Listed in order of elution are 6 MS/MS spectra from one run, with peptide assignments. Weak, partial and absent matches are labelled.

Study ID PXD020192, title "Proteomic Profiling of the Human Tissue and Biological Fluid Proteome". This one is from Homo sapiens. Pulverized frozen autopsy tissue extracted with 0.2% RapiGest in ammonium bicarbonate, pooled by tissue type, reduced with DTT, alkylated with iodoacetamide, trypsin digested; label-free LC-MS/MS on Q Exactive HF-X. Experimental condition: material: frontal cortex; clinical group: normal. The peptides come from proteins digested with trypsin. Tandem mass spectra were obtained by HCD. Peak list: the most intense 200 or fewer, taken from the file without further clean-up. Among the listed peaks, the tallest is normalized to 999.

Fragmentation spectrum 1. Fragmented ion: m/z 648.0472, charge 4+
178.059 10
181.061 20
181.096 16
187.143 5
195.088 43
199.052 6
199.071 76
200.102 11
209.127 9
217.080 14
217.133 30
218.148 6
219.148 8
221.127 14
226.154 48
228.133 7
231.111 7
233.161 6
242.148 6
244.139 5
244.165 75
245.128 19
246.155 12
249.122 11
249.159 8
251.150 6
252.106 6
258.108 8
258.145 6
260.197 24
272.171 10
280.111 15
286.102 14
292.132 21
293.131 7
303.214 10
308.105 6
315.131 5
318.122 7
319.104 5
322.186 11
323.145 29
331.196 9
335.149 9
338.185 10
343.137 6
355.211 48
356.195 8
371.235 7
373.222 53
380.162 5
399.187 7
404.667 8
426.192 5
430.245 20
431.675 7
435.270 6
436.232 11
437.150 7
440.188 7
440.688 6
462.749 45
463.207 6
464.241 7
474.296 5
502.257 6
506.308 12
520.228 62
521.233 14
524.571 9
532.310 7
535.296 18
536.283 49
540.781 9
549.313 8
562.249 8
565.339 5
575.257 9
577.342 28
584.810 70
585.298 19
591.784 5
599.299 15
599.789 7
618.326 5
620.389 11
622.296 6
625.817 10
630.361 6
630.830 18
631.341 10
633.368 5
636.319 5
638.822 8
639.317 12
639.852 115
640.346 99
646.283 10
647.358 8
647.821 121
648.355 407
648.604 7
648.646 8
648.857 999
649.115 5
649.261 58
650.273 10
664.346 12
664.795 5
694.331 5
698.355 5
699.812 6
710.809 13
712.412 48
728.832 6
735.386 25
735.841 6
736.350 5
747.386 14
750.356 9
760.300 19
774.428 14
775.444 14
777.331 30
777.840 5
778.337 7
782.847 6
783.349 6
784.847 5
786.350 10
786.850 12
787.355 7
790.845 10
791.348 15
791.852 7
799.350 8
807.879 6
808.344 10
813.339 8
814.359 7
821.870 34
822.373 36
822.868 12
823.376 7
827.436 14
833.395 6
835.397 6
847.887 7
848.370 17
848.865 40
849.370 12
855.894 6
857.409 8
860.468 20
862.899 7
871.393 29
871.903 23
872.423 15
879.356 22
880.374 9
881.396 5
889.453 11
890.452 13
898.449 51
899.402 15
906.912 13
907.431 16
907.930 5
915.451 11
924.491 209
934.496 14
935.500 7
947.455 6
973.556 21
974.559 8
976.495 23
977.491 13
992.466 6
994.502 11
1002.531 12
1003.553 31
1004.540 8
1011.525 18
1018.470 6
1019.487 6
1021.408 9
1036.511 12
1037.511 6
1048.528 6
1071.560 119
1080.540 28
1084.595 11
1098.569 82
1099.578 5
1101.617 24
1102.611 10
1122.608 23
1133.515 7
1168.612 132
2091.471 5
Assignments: 335.15: y2 +C[Carbamidomethyl]R, 463.21: y3 +Q, 520.23: y4 +G, 777.33: y6 +QE, 848.37: y7 +A, 1018.47: y9 +AV, 1133.52: y10 +D, 862.90: y16++, 728.83: b12++, 786.35: b13++ +D, 524.57: b13+++, 821.87: b14++ +A, 871.39: b15++ +V, 906.91: b16++ +A, 318.12: y2-NH3, 252.11: y4-NH3++, 760.30: y6-NH3, 380.16: y6-H2O++, 521.23: y4 13C, 778.34: y6 13C, 786.85: b13++ 13C, 787.36: b13++ 13C2, 822.37: b14++ 13C, 822.87: b14++ 13C2, 823.38: b14++ 13C3, 849.37: y7 13C
Sequences that fit: {"[Carbamidomethyl]-C[Carbamidomethyl]FEKNEAIQAAHDAVAQEGQC[Carbamidomethyl]R": "very low", "C[Carbamidomethyl]FEKNEAIQAAH[Carbamidomethyl]DAVAQEGQC[Carbamidomethyl]R": "very low"}
The peaks do not settle the modification site.

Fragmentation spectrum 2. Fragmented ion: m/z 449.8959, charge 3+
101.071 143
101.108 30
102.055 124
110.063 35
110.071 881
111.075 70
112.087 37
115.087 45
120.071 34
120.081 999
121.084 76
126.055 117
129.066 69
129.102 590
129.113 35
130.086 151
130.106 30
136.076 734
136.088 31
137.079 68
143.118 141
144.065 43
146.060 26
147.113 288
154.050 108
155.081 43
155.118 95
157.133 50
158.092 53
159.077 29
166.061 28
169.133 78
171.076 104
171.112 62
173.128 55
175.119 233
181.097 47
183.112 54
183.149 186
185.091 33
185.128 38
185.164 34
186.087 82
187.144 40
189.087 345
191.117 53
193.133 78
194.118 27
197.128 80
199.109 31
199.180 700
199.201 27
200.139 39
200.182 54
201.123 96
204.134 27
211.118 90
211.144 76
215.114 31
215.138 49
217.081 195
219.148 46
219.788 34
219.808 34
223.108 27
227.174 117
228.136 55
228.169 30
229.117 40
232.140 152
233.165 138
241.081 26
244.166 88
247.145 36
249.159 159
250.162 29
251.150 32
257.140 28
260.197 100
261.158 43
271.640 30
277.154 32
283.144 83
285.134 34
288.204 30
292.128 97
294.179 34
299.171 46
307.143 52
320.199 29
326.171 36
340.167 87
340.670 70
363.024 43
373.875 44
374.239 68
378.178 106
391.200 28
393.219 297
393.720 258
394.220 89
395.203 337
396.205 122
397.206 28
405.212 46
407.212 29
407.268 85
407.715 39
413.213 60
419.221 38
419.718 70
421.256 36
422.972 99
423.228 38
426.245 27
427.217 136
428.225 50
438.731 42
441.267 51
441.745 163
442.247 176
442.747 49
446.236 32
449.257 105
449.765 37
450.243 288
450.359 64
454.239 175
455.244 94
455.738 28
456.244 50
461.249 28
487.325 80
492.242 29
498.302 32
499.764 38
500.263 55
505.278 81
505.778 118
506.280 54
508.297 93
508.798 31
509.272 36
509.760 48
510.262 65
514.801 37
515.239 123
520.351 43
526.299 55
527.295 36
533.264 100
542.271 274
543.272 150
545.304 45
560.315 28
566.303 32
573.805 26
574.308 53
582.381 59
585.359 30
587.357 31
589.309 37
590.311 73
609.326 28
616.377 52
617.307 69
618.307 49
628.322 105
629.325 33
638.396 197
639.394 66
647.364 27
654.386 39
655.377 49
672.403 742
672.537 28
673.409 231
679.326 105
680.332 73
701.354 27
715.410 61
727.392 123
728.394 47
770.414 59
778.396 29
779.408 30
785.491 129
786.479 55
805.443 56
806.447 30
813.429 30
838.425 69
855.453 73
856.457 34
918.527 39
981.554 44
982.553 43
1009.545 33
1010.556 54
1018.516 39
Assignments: 147.11: y1 +K, 307.14: y2 +C[Carbamidomethyl], 378.18: y3 +A, 515.24: y4 +H, 628.32: y5 +L, 727.39: y6 +V, 855.45: y7 +Q, 1018.52: y8 +Y, 509.76: y8++, 566.30: y9++ +L, 217.08: b2 +SE, 129.10: y1-H2O, 130.09: y1-NH3, 838.43: y7-NH3, 419.72: y7-NH3++, 189.09: a2, 391.20: internal-YQV, 405.21: internal-LYQ, 421.26: internal-VLHA, 101.07: immonium Q, 101.11: immonium K, 102.06: immonium E, 110.07: immonium H, 136.08: immonium Y, 111.08: immonium H 13C, 130.11: y1-H2O 13C, 137.08: immonium Y 13C, 629.33: y5 13C, 728.39: y6 13C, 856.46: y7 13C
Sequences that fit: {"SELYQVLHAC[Carbamidomethyl]K": "very high"}
PTMs: carbamidomethylation on C10

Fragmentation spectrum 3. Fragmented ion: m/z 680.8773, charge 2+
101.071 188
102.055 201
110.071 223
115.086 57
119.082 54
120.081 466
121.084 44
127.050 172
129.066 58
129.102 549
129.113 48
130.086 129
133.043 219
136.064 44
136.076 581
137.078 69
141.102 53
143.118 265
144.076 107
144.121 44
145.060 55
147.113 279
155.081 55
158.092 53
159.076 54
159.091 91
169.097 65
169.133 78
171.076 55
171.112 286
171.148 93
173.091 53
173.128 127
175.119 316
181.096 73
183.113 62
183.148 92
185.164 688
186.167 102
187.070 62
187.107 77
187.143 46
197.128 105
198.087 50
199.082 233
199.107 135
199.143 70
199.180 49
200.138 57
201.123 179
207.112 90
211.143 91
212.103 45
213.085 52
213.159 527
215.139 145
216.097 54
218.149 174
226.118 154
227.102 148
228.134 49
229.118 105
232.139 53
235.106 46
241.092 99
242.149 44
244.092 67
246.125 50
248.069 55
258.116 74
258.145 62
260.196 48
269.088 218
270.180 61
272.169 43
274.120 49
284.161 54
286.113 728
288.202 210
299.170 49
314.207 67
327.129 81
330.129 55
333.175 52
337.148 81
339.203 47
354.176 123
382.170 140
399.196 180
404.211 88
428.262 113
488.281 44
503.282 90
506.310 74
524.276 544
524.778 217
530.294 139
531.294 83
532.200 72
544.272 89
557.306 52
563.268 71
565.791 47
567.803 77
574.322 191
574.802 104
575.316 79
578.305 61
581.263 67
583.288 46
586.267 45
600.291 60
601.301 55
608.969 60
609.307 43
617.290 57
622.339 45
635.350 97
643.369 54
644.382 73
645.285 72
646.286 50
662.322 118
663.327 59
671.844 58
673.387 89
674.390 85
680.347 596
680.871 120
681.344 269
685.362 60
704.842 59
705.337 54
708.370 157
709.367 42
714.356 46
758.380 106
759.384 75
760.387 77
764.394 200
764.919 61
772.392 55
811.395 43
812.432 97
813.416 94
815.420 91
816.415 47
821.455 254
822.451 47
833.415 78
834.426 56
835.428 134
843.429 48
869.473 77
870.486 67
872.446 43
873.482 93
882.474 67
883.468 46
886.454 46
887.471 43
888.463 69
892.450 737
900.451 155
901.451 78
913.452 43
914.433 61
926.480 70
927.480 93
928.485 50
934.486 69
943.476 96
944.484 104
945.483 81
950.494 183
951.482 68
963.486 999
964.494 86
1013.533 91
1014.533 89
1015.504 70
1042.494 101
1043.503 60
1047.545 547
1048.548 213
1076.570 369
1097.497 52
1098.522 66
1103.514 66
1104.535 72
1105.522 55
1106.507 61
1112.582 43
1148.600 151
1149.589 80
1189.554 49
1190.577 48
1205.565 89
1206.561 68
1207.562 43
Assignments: 175.12: y1 +R, 288.20: y2 +L, 708.37: y5 +YAE[Carbamidomethyl], 821.46: y6 +L, 950.49: y7 +E, 1047.55: y8 +P, 524.28: y8++, 1148.60: y9 +T, 574.80: y9++, 213.16: b2 +VL, 314.21: b3 +T, 158.09: y1-NH3, 565.79: y9-H2O++, 622.34: y10-H2O++, 869.47: b8-H2O, 185.16: a2, 102.06: immonium E, 129.11: immonium R, 136.08: immonium Y, 137.08: immonium Y 13C, 186.17: a2 13C, 524.78: y8++ 13C, 709.37: y5 13C, 822.45: y6 13C, 1048.55: y8 13C
Sequences that fit: {"VLTPELYAE[Carbamidomethyl]LR": "moderate"}

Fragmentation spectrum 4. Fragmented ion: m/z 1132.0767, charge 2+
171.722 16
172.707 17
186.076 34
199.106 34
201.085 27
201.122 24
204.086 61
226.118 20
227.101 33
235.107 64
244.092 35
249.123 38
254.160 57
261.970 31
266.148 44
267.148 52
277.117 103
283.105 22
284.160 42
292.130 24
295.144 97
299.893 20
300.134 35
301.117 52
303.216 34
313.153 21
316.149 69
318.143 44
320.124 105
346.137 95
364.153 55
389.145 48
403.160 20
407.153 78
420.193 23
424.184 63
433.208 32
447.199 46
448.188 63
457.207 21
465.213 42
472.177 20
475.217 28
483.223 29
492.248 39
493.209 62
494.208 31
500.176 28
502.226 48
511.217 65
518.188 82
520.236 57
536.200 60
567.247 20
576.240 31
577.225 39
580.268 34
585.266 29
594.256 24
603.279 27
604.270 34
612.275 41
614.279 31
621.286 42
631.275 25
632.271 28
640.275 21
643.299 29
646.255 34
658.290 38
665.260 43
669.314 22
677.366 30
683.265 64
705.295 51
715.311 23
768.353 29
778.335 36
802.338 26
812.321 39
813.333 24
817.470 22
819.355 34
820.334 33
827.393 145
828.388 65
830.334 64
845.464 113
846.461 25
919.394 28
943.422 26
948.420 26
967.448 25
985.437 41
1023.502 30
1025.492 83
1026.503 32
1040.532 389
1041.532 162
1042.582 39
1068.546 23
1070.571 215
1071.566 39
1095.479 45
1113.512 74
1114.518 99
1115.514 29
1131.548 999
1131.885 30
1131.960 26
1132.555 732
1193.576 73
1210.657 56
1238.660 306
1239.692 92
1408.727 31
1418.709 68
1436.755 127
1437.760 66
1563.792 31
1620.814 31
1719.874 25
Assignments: 313.15: y2 +FF, 643.30: y6, 827.39: y8 +PS, 1025.49: y10 +PT, 1193.58: y12 +PA, 1418.71: y14 +PQ, 254.16: b2 +RP, 677.37: b7, 845.46: b9 +PA, 1070.57: b11 +PQ, 1238.66: b13 +PA, 1436.76: b15 +PT, 295.14: y2-H2O, 1040.53: b22-H2O++, 817.47: a9, 1042.58: a11, 1210.66: a13, 266.15: internal-PPA, 284.16: internal-PSV, 846.46: b9 13C, 1026.50: y10 13C, 1071.57: b11 13C, 1437.76: b15 13C
Sequences that fit: {"RPPPASAPAPQPAPTPSVGSSFF": "high"}
PTMs: none

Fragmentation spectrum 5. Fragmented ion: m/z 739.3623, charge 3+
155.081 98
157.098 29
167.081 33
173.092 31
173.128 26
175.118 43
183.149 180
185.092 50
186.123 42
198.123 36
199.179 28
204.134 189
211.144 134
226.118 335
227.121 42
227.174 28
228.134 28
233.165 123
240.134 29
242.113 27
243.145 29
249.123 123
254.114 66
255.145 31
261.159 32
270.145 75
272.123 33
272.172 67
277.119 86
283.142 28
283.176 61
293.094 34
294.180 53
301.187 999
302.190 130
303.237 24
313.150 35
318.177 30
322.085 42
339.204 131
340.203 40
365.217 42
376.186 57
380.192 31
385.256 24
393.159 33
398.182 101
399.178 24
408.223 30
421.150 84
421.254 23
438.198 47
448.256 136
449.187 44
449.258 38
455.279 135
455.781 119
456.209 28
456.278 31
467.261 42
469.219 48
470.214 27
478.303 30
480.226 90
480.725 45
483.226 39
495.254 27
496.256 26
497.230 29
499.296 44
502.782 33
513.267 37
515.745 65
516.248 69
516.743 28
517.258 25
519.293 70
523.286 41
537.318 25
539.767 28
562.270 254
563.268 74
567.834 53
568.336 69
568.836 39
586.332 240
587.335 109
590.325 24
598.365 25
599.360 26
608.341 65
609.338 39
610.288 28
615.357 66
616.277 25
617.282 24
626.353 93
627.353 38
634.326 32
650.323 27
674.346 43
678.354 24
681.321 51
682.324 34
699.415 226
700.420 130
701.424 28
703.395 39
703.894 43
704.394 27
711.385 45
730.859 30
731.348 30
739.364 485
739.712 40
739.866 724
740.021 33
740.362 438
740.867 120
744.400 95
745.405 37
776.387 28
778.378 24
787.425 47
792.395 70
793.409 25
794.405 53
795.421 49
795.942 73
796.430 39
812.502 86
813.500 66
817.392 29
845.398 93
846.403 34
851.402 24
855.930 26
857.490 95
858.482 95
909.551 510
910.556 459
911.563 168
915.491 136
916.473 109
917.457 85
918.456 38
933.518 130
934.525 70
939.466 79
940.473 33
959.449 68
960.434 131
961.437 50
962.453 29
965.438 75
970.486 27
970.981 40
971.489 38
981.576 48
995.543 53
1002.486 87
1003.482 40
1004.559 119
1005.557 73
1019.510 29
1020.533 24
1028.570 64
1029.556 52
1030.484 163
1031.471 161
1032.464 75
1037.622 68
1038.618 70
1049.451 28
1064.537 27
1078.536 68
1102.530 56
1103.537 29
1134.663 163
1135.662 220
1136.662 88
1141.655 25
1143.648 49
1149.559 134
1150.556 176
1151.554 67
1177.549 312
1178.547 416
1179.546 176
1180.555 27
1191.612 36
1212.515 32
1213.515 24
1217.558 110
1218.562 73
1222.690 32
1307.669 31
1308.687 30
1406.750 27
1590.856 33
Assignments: 294.18: y2 +FK, 365.22: y3 +A, 478.30: y4 +L, 615.36: y5 +H, 744.40: y6 +E, 857.49: y7 +L, 1004.56: y8 +F, 502.78: y8++, 970.49: y17++, 277.12: b2 +FE, 1049.45: b10, 1212.52: b11 +Y, 731.35: b6-H2O, 249.12: a2, 739.36: parent+++, 745.41: y6 13C, 970.98: y17++ 13C, 971.49: y17++ 13C2, 1005.56: y8 13C, 1213.52: b11 13C
Sequences that fit: {"FETEKNN[Deamidated]GAGYFLEHLAFK": "low", "FETEKN[Deamidated]NGAGYFLEHLAFK": "very low"}
The peaks do not settle the modification site.

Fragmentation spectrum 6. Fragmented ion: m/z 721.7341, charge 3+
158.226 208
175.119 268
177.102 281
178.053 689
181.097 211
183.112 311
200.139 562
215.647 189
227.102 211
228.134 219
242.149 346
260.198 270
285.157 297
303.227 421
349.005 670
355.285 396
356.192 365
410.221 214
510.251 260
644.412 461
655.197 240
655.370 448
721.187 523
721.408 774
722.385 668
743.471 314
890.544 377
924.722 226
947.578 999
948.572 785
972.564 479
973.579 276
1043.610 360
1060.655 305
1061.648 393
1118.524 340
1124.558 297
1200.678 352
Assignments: 175.12: y1 +R, 644.41: y5, 743.47: y6 +V, 890.54: y7 +F, 947.58: y8 +G, 1060.66: y9 +L, 228.13: b2 +QV, 285.16: b3 +G, 1043.61: y9-NH3, 200.14: a2
Sequences that fit: {"QVGNKTEC[Carbamidomethyl]ALLGFVLDLKR with an M+2 precursor": "high"}
PTMs: carbamidomethylation on C8